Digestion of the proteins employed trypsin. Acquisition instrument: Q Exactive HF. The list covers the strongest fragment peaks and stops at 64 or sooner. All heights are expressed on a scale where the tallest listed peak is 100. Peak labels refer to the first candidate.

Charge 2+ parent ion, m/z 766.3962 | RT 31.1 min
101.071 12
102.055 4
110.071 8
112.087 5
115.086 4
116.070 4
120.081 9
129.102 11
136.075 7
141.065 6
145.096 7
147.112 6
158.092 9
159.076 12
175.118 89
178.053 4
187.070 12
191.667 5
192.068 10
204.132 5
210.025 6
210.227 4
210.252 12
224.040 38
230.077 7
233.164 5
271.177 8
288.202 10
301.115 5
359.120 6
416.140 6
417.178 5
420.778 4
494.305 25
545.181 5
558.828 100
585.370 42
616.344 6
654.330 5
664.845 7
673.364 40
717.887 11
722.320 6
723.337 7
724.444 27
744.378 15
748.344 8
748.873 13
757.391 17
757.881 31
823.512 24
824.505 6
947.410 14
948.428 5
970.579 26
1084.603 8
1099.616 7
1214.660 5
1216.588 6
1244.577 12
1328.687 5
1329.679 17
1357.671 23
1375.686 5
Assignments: 175.118 (y1), 288.202 (y2), 585.370 (y5), 420.778 (y7 2+), 494.305 (y8 2+), 558.828 (y9 2+), 616.344 (y10 2+), 673.364 (y11 2+), 187.070 (b2), 301.115 (b3), 416.140 (b4), 545.181 (b5), 947.410 (b8), 1244.577 (b11), 1357.671 (b12), 158.092 (y1-NH3), 271.177 (y2-NH3), 724.444 (y6-NH3), 823.512 (y7-NH3), 970.579 (y8-NH3), 1099.616 (y9-NH3), 1214.660 (y10-NH3), 1328.687 (y11-NH3), 664.845 (y11-NH3 2+), 159.076 (a2), 1216.588 (a11), 1329.679 (a12), 757.391 (prec-H2O 2+), 757.881 (prec-NH3 2+), 230.077 (int. ND), 359.120 (int. END), 102.055 (E immonium), 112.087 (R-NH3 immonium), 120.081 (F immonium)
Assignment: GENDEFVRPTVIR
Confidence in the match: 99%
Mods: none | Mass error: -0.8 ppm | Share of listed intensity explained: 72% | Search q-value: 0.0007 | Precursor neutral mass: 1530.778 Da